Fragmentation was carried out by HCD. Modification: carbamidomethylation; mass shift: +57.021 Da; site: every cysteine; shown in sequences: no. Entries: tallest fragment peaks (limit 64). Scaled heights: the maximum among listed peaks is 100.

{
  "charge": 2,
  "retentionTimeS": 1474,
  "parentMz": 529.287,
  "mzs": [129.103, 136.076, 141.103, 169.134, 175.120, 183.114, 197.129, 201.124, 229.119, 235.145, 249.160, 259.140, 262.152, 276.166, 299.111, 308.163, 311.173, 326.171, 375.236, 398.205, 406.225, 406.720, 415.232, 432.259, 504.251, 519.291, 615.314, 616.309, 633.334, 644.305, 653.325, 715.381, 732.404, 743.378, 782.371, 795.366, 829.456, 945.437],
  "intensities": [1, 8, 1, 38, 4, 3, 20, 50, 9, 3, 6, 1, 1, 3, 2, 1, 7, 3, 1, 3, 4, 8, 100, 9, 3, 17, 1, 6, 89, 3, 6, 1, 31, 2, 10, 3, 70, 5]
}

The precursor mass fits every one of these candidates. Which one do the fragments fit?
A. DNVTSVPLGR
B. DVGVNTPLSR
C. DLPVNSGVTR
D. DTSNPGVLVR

Choose C, DLPVNSGVTR.

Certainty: very high, 99%
Fragment matches:
ion	m/z
y1	175.120
y2	276.166
y3	375.236
y4	432.259
y5	519.291
y6	633.334
y7	732.404
y8	829.456
y8^2	415.232
b2	229.119
b3	326.171
y2-NH3	259.140
y6-NH3	616.309
y7-NH3	715.381
y8-H2O^2	406.225
y8-NH3^2	406.720
b3-H2O	308.163
a2	201.124
int(PV-CO)	169.134
int(PV)	197.129
int(PVN)	311.173
int(PVNS)	398.205